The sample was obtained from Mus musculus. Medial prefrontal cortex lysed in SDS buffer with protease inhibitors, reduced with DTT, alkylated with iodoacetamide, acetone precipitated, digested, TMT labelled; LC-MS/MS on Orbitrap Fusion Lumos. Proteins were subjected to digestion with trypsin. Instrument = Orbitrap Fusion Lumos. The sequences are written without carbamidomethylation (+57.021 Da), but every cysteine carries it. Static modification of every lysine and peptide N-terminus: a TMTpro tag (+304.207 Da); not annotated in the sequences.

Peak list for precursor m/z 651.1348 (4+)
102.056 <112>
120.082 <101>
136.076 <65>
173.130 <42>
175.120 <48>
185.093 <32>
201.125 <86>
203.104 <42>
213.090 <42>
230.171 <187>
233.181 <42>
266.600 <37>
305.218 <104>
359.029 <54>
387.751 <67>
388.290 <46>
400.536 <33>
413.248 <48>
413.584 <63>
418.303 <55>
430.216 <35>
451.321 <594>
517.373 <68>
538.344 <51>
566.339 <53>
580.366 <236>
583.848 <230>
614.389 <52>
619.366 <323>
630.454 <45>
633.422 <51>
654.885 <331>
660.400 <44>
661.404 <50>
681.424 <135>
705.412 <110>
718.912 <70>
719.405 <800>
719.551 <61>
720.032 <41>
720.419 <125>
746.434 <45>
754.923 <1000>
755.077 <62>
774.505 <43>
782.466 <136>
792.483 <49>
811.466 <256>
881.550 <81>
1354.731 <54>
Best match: KGWGEAAEALVVTTEK
Estimated confidence: 0.98
Chemical formula: C99[13C]21H196N22[15N]6O34
Monoisotopic mass: 2600.4995 Da
Precursor error: +4.1 ppm
Protein match: Protein sidekick-2 (Sdk2, Q6V4S5)
Observed mass: 2600.510 Da
Residues the ladder does not order: K1-E5
Fragment assignments: 754.923 [b(9) 2+], 719.405 [b(8) 2+], 451.321 [y(1)], 654.885 [b(7) 2+], 619.366 [b(6) 2+], 811.466 [b(10) 2+], 580.366 [y(2)], 583.848 [b(5) 2+], 782.466 [y(4)], 102.056 [imm(E)], 305.218 [cleaved tag], 201.125 [VT internal], 538.344 [y(7)-H2O 2+], 173.130 [VT-CO internal], 203.104 [TT internal], 185.093 [TT-H2O internal]